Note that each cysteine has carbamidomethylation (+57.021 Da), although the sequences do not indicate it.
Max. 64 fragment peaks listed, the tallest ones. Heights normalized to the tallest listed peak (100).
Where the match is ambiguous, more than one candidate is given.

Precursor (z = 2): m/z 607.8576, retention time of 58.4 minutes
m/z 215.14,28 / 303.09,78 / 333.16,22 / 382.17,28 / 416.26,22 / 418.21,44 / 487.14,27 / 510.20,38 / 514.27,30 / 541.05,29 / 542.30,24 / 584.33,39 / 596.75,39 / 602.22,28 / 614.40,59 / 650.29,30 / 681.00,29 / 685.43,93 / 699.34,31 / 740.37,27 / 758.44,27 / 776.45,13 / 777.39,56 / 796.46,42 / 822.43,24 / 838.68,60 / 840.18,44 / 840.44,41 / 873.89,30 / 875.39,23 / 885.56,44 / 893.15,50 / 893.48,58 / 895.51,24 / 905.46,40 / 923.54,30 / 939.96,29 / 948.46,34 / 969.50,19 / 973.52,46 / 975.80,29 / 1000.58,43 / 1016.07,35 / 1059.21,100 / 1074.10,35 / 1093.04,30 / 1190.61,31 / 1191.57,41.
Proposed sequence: ITDSLAVVLQR
Confidence: near certain, 99%
Modified residues: none
Formula: C53H95N15O17
Mass error: -2.0 ppm
Explained intensity: 16%
Bonds covered: 5 of 10
Neutral mass: 1213.701 Da
Peak identities: 685.43 is y6, 614.40 is y5, 885.56 is y8, 1000.58 is y9, 215.14 is b2, 416.26 is y3

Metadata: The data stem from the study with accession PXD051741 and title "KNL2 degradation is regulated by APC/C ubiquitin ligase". Sample source (organism): Arabidopsis thaliana. Sample details: extract: IgG bead affinity purification, in-gel tryptic digest. The protease here was trypsin. The instrument was maXis.